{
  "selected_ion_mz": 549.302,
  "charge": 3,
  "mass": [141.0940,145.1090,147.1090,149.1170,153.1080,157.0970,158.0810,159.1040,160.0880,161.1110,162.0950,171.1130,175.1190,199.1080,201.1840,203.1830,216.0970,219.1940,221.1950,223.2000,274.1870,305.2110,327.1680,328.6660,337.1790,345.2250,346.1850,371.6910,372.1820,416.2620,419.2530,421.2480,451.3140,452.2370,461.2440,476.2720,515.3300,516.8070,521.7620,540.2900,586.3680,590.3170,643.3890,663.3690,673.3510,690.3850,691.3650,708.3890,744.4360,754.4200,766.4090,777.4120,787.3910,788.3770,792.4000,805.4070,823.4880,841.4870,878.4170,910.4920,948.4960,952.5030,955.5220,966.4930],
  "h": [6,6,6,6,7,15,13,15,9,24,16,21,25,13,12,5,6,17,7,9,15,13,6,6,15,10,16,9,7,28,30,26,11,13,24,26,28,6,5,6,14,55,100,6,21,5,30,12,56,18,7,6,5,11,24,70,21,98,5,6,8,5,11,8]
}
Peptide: [+304.2054]-NGNTNPTGAVAAVR (0.99)
Modified residues: an iTRAQ 8-plex tag on the N-terminus | Formula: C61[13C]7H116N23[15N]O23 | Matched intensity: 66% | Backbone bonds with an ion: 13 of 13 | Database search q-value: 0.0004 | Protein: Uncharacterized protein (PTTT1_LOCUS33280, A0A8J9T042) | Protein positions: 39-52 | Species: Phaeodactylum tricornutum | Neutral mass: 1644.884 Da
Annotated peaks:
171.1130: int(AV)
175.1190: y1
199.1080: int(PT)
216.0970: int(NT)
274.1870: y2
305.2110: cleaved tag
327.1680: int(PTGA)
345.2250: y3
416.2620: y4
419.2530: b1
421.2480: y9(2+)
476.2720: b2
515.3300: y5
586.3680: y6
590.3170: b3
643.3890: y7
663.3690: a4
673.3510: b4-H2O
691.3650: b4
744.4360: y8
777.4120: a5
787.3910: b5-H2O
788.3770: b5-NH3
805.4070: b5
823.4880: y9-H2O
841.4870: y9
955.5220: y10

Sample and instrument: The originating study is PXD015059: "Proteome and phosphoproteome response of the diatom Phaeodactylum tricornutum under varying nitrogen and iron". Sample: Phaeodactylum tricornutum. The proteins had been digested by trypsin. Mass spectrometer: LTQ Orbitrap Velos.